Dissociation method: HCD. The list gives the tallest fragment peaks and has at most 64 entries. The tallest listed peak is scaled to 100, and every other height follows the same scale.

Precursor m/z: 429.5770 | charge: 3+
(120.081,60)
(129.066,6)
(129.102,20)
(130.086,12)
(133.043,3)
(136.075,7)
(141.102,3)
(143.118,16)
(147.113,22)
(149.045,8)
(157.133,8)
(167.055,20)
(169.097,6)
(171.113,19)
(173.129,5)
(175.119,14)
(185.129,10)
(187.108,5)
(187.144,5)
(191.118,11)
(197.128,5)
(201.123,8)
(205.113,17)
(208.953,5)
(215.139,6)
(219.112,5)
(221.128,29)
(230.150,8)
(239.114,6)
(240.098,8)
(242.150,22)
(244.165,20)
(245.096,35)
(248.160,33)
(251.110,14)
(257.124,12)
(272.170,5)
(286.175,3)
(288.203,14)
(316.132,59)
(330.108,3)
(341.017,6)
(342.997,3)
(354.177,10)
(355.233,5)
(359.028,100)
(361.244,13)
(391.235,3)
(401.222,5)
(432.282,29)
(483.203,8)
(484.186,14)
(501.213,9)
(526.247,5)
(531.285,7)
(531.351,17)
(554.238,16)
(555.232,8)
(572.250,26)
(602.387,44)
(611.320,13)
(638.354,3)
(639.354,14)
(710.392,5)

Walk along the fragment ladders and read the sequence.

Neutral precursor mass: 1285.709 Da, from m/z 429.5770 at charge 3+.

Reading from the C-terminal end, the y series starts at water plus a proton (19.018):
y1 147.113: +128.095 = K
y2 248.160: +101.047 = T
y3 361.244: +113.084 = L/I
y4 432.282: +71.038 = A
y5 531.351: +99.069 = V
y6 602.387: +71.036 = A
The last y ion falls 684.33 short of MH+, which corresponds to a gap, not read here

b series, N-terminal residue first, counted from a proton (1.007):
b2 257.124: +256.117 = tentatively Q + Q
b3 354.177: +97.053 = P
b4 501.213: +147.036 = M(+15.99)
b5 572.250: +71.037 = A

Joining the ladders at b 572.250 and y 602.387: 113.09 = L/I

What the steps support is (256.117 Da)PM[+15.9949]ALAVALTK; they leave the rest open. Read L as L or I.

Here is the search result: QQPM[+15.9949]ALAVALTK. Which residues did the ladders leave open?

Gap 256.117 -> QQ (256.117)
Peptide mass: 1285.706 Da (calculated).

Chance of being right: 0.99
Fragment matches:
PM[+15.9949]A internal 316.132
y(6) 602.387
y(2) 248.160
y(4) 432.282
b(5) 572.250
y(1) 147.113
AVA internal 242.150
y(1)-H2O 129.102
y(5) 531.351
b(5)-H2O 554.238
b(4)-NH3 484.186
y(3) 361.244
y(1)-NH3 130.086
b(2) 257.124
b(3) 354.177
b(4) 501.213
b(4)-H2O 483.203
y(2)-H2O 230.150
b(2)-NH3 240.098
b(2)-H2O 239.114
ALAV internal 355.233
ALT internal 286.175